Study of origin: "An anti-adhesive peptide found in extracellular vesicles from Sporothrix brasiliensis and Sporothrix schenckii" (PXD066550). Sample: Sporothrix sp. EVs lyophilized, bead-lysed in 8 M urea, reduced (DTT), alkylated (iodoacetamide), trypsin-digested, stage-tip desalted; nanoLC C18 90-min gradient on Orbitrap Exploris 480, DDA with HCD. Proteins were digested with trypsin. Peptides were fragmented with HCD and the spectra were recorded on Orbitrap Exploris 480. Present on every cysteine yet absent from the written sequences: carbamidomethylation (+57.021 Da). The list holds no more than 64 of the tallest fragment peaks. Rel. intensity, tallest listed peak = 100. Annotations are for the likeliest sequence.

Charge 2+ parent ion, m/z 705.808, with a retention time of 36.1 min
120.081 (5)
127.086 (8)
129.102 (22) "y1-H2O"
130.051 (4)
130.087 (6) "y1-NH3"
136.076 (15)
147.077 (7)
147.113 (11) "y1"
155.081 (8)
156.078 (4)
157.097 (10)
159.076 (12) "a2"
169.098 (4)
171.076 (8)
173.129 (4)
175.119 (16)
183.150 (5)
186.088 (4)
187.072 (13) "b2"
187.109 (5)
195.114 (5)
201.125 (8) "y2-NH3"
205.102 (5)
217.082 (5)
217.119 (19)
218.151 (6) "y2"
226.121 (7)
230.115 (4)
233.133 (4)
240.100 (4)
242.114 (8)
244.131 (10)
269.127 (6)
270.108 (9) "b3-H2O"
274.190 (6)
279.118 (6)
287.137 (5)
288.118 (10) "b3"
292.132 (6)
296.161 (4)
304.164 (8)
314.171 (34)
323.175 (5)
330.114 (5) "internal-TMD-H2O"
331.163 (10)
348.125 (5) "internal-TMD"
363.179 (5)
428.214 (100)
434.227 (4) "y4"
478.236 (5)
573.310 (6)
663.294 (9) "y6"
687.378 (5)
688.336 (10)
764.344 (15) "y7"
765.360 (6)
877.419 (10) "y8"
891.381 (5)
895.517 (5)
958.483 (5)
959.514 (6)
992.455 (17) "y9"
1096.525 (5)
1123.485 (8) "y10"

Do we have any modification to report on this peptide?
Negative.

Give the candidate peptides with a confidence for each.
  DATMDLTNDDTAK [99%]

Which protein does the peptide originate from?
RNA helicase (DBP10, A0ABP0AQE1, Sporothrix eucalyptigena), residues 855 to 867 (not unique: other genes encoding it, 1).